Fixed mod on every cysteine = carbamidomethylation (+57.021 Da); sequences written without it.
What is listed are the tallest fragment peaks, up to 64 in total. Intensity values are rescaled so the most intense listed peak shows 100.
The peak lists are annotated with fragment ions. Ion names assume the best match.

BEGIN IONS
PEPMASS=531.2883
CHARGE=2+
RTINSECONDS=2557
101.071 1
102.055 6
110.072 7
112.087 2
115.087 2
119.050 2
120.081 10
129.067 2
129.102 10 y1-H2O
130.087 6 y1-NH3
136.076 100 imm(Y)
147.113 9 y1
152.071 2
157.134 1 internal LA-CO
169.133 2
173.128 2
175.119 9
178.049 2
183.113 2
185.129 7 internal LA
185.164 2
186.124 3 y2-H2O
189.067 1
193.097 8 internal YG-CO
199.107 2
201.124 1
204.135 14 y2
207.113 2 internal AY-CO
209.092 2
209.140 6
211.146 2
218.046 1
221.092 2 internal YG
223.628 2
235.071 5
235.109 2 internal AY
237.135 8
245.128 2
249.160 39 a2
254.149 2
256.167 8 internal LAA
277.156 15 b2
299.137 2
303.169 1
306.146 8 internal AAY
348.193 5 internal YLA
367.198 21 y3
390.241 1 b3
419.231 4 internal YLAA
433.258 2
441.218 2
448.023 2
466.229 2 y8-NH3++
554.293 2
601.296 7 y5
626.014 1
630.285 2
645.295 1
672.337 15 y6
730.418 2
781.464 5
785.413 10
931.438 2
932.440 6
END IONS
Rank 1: IYLAAYYGK
Reliability: very high
Competing matches: n/a
Molecular formula: C53H76N10O13
Calculated monoisotopic mass: 1060.5593 Da
Bonds covered: 6 of 8
Neutral mass: 1060.562 Da
Order taken from the database: I1-Y2, A5-Y6

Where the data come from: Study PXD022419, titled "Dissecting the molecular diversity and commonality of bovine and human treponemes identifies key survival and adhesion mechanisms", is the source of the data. Sample details: organism: Treponema pedis; material: cell pellet. Digested with trypsin. Recorded on Q Exactive.